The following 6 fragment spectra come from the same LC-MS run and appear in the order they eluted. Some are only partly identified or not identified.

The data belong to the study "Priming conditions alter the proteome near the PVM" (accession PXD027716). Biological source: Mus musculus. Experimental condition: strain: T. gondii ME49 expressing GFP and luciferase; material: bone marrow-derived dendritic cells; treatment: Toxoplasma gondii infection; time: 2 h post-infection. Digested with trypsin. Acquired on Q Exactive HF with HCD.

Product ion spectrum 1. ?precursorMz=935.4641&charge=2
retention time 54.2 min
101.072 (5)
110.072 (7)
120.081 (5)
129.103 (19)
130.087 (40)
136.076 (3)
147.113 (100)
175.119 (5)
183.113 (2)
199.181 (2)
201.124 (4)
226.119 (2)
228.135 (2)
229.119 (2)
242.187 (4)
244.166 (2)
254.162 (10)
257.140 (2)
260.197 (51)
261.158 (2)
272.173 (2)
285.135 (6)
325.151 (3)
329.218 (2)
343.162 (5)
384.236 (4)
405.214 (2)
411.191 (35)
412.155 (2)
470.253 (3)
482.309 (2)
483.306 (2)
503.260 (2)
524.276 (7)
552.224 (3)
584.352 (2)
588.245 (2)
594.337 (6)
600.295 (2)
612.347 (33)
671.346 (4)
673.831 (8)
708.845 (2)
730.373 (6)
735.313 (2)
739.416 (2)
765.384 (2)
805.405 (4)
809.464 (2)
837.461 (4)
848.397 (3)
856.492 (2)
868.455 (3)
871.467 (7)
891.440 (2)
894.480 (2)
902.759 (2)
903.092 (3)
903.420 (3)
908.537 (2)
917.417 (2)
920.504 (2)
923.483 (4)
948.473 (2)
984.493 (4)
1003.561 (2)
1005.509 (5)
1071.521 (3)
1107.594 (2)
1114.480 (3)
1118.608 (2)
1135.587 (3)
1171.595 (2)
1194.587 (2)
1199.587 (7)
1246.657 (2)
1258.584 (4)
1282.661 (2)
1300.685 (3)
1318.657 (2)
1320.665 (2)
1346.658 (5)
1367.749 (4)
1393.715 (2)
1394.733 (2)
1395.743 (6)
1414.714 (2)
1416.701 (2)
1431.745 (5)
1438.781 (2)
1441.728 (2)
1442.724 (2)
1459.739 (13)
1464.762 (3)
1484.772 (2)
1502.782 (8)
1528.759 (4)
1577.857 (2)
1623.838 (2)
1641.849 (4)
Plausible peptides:
1. EVNLRPQM(+15.99)SQFLC(+47.98)LK [good]
Intensity explained: 74%
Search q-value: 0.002
Peaks accounted for:
147.11	y1+
260.20	y2+
130.09	y1-NH3+
411.19	y3+
612.35	b5+
129.10	y1-H2O+
1459.74	b12+
254.16	RP internal
673.83	b11++
1199.59	b10+
524.28	y4+
594.34	b5-H2O+
1395.74	b12-CH4SO+
730.37	b12++
343.16	b3+
1431.75	a12+
101.07	imm. Q
1346.66	b11+
120.08	imm. F
242.19	y2-H2O+
671.35	y5+
1258.58	y10+
384.24	NLR internal
837.46	b7+
201.12	a2+
984.49	b8+
325.15	b3-H2O+
1135.59	b10-CH4SO+
1071.52	b9+
584.35	a5+
600.30	b10++
229.12	b2+
588.25	PQM(+15.99)SQ internal
1442.72	b12-NH3+
1171.60	a10+
412.16	FLC(+47.98) internal
226.12	PQ internal
483.31	VNLR internal
1194.59	y10-CH4SO+
1282.66	b11-CH4SO+
1318.66	a11+
228.14	NL internal
1441.73	b12-H2O+
809.46	a7+
735.31	PQM(+15.99)SQF internal

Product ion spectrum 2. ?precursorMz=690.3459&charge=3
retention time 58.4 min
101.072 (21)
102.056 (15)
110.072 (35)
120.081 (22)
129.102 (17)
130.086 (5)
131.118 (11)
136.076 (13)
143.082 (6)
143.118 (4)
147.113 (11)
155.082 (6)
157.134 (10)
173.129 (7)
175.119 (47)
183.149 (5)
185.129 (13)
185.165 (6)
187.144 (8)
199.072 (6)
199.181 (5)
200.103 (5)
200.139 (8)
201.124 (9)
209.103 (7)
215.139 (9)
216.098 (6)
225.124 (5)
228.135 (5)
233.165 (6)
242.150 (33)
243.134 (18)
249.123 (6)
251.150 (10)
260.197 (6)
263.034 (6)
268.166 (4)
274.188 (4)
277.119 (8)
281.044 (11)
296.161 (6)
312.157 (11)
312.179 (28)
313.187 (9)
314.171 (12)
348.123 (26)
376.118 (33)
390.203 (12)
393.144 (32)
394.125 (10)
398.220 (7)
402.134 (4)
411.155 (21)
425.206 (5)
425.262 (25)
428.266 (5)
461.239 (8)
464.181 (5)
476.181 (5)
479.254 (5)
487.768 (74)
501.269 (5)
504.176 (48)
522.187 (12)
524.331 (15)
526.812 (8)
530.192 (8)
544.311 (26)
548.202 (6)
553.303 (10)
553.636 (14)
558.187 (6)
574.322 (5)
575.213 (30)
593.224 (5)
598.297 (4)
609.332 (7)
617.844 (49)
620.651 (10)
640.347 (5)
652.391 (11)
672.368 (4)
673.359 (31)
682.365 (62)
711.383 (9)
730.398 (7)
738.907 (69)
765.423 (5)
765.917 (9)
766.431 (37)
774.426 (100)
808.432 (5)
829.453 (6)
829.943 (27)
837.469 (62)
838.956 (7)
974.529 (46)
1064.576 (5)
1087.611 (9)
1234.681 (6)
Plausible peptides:
1. EC(+47.98)LQALEFLHANQVIHR [good]
Intensity explained: 79%
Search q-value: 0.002
Peaks accounted for:
774.43	y13++
487.77	y8++
738.91	y12++
682.37	y11++
837.47	y7+
617.84	y10++
504.18	b4-H2O+
175.12	y1+
974.53	y8+
766.43	y6+
110.07	imm. H
376.12	b3-H2O+
242.15	LQ internal
393.14	C(+47.98)LQ internal
673.36	y11-H2O++
575.21	b5-H2O+
312.18	y2+
829.94	y14-NH3++
544.31	y9++
425.26	y3+
120.08	imm. F
101.07	imm. Q
243.13	LE internal
102.06	a1+
524.33	y4+
185.13	AL internal
390.20	LEF internal
522.19	b4+
314.17	ALE internal
281.04	b2+
652.39	y5+
157.13	AL-CO internal
251.15	LH internal
394.13	b3+
215.14	LE-CO internal
313.19	LQA internal
1087.61	y9+
765.92	y13-NH3++
461.24	ALEF internal
277.12	EF internal
200.14	QV-CO internal
398.22	FLH internal
730.40	y12-NH3++
209.10	HA internal
609.33	y10-NH3++
296.16	ALE-H2O internal
829.45	y14-H2O++
263.03	b2-H2O+
249.12	EF-CO internal
1234.68	y10+
200.10	QA internal
765.42	y13-H2O++
228.14	QV internal
225.12	LE-H2O internal
464.18	C(+47.98)LQA internal
479.25	y8-NH3++
593.22	b5+

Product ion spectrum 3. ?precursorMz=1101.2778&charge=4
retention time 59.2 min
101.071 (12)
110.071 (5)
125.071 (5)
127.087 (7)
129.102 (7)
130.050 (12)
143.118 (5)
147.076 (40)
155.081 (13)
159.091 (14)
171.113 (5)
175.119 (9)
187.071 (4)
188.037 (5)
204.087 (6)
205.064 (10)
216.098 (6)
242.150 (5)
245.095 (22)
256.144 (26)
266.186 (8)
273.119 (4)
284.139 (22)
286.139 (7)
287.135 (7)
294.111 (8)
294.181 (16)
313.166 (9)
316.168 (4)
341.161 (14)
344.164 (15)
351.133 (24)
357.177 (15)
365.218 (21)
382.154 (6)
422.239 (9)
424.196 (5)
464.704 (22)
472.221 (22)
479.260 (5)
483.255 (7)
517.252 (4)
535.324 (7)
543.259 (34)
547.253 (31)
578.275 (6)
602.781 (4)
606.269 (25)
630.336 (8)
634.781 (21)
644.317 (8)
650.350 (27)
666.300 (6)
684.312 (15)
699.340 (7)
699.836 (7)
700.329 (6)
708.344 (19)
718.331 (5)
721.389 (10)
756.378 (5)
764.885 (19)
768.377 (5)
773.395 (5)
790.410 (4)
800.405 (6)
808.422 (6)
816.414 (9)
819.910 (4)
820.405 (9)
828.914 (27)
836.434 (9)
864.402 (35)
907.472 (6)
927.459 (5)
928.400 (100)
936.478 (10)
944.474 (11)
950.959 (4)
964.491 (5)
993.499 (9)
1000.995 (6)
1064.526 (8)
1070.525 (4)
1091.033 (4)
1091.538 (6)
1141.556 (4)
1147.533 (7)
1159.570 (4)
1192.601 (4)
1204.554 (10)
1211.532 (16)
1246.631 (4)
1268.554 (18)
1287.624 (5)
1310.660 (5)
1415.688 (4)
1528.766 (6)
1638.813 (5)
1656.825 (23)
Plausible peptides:
1. ELHHLWQSQQQLQPM(+15.99)VQAPPVAGLDASQGPWPM(+31.99)HPVGMQ [speculative]
2. ELHHLWQSQQQLQPM(+15.99)VQAPPVAGLDASQGPWPMHPVGM(+31.99)Q [speculative]
Peaks accounted for (top candidate):
928.40	y8+
147.08	y1+
543.26	PM(+15.99)VQA internal
828.91	b13++
256.14	PW-CO internal
606.27	y10++
1656.83	b13+
245.10	PM(+15.99) internal
472.22	QPM(+15.99)V internal
464.70	y8++
284.14	PW internal
634.78	y11++
365.22	APPV internal
708.34	b11++
764.89	b12++
1268.55	y11+
294.18	PPV internal
1211.53	y10+
357.18	AGLD internal
344.16	PM(+15.99)V internal
159.09	imm. W
341.16	GPW internal
155.08	GP internal
130.05	y1-NH3+
101.07	imm. Q
944.47	b7+
422.24	PPVAG internal
816.41	b6+
820.41	b13-NH3++
630.34	b5+
1064.53	b17++
644.32	b10++
287.14	ASQ internal
535.32	PPVAGL internal
699.84	b11-NH3++
286.14	GLD internal
127.09	GP-CO internal
699.34	b11-H2O++
1091.54	b18-NH3++
1528.77	b12+
216.10	QS internal
171.11	VA internal
1287.62	b10+
110.07	imm. H
242.15	QL internal
1638.81	b13-H2O+
1310.66	b23++
143.12	VA-CO internal
756.38	b12-NH3++
187.07	DA internal
819.91	b13-H2O++
950.96	b15++
1415.69	b11+
1159.57	b9+
273.12	SQG internal
1141.56	b9-H2O+
1091.03	b18-H2O++
517.25	b4+
1246.63	b21++

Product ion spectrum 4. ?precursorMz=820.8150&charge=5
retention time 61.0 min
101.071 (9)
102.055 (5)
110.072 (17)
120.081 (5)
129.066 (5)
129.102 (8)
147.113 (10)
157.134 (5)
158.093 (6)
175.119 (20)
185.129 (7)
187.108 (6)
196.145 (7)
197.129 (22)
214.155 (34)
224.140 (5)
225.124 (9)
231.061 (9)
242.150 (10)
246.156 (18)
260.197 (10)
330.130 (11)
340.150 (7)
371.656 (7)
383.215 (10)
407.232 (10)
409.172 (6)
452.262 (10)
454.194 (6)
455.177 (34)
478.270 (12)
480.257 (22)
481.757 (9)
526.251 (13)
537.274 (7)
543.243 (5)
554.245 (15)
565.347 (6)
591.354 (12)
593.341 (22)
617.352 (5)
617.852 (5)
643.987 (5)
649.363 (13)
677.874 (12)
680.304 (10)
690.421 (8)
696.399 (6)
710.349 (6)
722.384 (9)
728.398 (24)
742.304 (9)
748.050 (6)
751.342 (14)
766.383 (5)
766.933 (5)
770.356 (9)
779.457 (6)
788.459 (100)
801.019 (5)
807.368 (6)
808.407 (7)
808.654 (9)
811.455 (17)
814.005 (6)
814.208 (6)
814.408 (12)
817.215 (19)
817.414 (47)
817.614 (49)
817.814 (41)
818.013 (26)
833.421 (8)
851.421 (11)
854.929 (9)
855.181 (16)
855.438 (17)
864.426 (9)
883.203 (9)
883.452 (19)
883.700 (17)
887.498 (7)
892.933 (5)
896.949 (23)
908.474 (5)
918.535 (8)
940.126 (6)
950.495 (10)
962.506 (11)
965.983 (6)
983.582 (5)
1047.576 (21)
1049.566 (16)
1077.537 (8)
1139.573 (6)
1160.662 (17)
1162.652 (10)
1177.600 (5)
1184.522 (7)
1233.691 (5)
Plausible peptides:
1. QIDDVLSVASVRPAVLQVEC(+47.98)HPYLAQNELIAHC(+57.02)HAR [speculative]
Peaks accounted for:
817.61	p-NH3^5 isotope
817.41	p-NH3^5
817.81	p-NH3^5 2nd isotope
455.18	b4-NH3+
214.16	a2+
818.01	p-NH3^5 3rd isotope
896.95	y15++
175.12	y1+
817.22	p-H2O^5
246.16	y2+
110.07	imm. H
554.25	b5-NH3+
751.34	y6+
330.13	DDV internal
680.30	y5+
383.22	y3+
242.15	b2+
101.07	a1+
770.36	y19+++
864.43	y7+
225.12	b2-NH3+
1077.54	y28+++
340.15	b3-NH3+
887.50	b17-H2O++
710.35	y12++
158.09	y1-NH3+
454.19	b4-H2O+
1139.57	y30+++
543.24	y4+
643.99	y16+++
766.93	b15-H2O++
224.14	b2-H2O+
102.06	imm. E

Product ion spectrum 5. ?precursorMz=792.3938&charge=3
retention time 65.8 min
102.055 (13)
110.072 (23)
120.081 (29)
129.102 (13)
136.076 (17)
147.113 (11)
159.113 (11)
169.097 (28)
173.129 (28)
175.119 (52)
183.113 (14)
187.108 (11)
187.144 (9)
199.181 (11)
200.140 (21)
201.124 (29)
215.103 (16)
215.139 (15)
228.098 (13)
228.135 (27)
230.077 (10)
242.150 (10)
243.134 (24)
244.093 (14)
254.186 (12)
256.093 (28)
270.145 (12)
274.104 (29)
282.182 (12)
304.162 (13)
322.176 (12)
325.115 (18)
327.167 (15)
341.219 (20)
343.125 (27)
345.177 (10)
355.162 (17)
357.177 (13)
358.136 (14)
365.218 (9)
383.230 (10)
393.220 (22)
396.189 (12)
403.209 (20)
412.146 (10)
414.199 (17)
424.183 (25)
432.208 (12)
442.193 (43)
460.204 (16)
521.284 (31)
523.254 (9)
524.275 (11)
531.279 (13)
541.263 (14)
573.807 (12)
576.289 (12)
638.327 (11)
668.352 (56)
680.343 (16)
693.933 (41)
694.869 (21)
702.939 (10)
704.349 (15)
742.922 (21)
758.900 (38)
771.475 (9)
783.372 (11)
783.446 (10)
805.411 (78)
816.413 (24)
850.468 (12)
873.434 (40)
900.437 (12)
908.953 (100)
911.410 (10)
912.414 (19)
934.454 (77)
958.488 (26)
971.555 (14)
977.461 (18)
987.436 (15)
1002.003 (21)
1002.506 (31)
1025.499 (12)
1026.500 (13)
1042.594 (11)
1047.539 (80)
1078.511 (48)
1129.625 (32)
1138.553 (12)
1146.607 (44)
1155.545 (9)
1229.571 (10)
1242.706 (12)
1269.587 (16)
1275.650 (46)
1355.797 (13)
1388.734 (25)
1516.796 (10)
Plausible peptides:
1. VN(+0.98)GTSVANDGALEVLEHFQAFR [firm]
Intensity explained: 59%
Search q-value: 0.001
Peaks accounted for:
908.95	y16++
1047.54	y8+
805.41	y6+
934.45	y7+
668.35	y5+
175.12	y1+
1275.65	y10+
1146.61	y9+
442.19	b5-H2O+
873.43	y15++
758.90	y13++
521.28	y4+
1002.51	y18++ isotope
274.10	N(+0.98)GT internal
120.08	imm. F
256.09	N(+0.98)GT-H2O internal
958.49	y17++
1388.73	y11+
243.13	LE internal
816.41	y14++
110.07	imm. H
1002.00	y18++
694.87	y11++
403.21	y6++
355.16	b4-H2O+
215.10	b2+
460.20	b5+
215.14	LE-CO internal
987.44	b11+
358.14	ANDG internal
244.09	DGA internal
541.26	b6-H2O+
357.18	DGAL internal
102.06	imm. E
1138.55	y21++
900.44	y16-NH3++
573.81	y9++
432.21	a5+
638.33	y10++
524.28	y8++
187.11	a2+
230.08	ND internal
242.15	GAL internal
345.18	GTSV internal
1516.80	y13+
1229.57	b13+

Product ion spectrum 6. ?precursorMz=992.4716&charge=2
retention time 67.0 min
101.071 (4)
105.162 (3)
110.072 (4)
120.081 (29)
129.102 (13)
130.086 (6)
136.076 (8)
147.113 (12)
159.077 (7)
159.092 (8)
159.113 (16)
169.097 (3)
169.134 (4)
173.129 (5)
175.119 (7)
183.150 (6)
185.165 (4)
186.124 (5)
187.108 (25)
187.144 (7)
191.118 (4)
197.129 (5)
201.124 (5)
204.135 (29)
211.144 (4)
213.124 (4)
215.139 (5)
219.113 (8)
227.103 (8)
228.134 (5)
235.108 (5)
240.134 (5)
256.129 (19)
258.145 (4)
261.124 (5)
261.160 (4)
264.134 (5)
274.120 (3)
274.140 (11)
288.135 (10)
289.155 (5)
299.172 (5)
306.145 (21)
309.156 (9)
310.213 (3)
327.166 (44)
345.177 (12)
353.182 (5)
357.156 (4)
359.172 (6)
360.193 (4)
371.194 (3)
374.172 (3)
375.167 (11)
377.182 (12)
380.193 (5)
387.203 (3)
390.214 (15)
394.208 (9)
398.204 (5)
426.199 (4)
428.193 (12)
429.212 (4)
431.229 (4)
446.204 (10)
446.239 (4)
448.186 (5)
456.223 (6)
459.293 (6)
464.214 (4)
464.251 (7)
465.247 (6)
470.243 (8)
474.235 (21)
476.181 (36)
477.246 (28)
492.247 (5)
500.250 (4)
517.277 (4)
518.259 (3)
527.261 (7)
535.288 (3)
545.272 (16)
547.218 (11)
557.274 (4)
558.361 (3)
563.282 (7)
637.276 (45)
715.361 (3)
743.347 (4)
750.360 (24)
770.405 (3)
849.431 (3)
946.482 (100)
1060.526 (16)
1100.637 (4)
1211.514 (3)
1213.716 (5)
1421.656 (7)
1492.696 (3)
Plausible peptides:
1. SVSAFAPIC(+47.98)NPVLC(+57.02)SWGK [good]
Intensity explained: 71%
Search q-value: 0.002
Peaks accounted for:
946.48	y8+
637.28	y5+
327.17	b4-H2O+
476.18	PIC(+47.98)N internal
204.14	y2+
120.08	imm. F
477.25	y4+
187.11	b2+
750.36	y6+
474.24	b5-H2O+
306.15	SAF internal
256.13	b3-H2O+
159.11	a2+
545.27	b6-H2O+
1060.53	y9+
390.21	y3+
129.10	y1-H2O+
377.18	SAFA internal
147.11	y1+
345.18	b4+
274.14	b3+
288.14	SAF-H2O internal
219.11	AF internal
159.09	imm. W
470.24	PVLC(+57.02) internal
464.25	a5+
563.28	b6+
1421.66	y12+
159.08	SA internal
183.15	PI-CO internal
130.09	y1-NH3+
492.25	b5+
240.13	VSA-H2O internal
186.12	y2-H2O+
197.13	PV internal
557.27	PVLC(+57.02)S internal
258.15	VSA internal
211.14	PI internal
169.13	PV-CO internal
191.12	AF-CO internal
169.10	b2-H2O+
849.43	y7+
274.12	LC(+57.02) internal
387.20	AFAP internal
1211.51	y10+
310.21	PVL internal
535.29	a6+
1492.70	y13+